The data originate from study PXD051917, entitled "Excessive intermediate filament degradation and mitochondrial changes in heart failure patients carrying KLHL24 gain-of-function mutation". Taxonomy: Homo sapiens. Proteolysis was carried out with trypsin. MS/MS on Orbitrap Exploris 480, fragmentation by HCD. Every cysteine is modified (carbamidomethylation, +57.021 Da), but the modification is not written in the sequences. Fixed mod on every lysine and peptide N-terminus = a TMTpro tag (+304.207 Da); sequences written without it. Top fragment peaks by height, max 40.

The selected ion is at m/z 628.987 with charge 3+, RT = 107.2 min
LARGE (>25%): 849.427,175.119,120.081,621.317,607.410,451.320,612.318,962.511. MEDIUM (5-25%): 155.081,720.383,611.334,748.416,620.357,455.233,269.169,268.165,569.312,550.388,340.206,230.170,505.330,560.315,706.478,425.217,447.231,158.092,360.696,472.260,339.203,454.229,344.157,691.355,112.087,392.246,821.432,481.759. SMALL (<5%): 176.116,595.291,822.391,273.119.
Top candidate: SLDQVTDMMIANSR [highly likely, 95%]
Modified residues: only the fixed ones
Calculated monoisotopic mass: 1883.9406 Da
Precursor neutral mass: 1883.939 Da
Peak assignments: 112.087 is imm. R-NH3, 158.092 is y1-NH3+, 175.119 is y1+, 273.119 is int. ANS, 392.246 is b1+, 447.231 is y4+, 505.330 is b2+, 560.315 is y5+, 620.357 is b3+, 691.355 is y6+, 748.416 is b4+, 822.391 is y7+
Looks chimeric with: NSDVEIFAVGVK (3+, m/z 629.37): 451.320 is y1+, 550.388 is y2+, 607.410 is y3+, 621.317 is b3+, 706.478 is y4+, 720.383 is b4+, 849.427 is b5+, 962.511 is b6+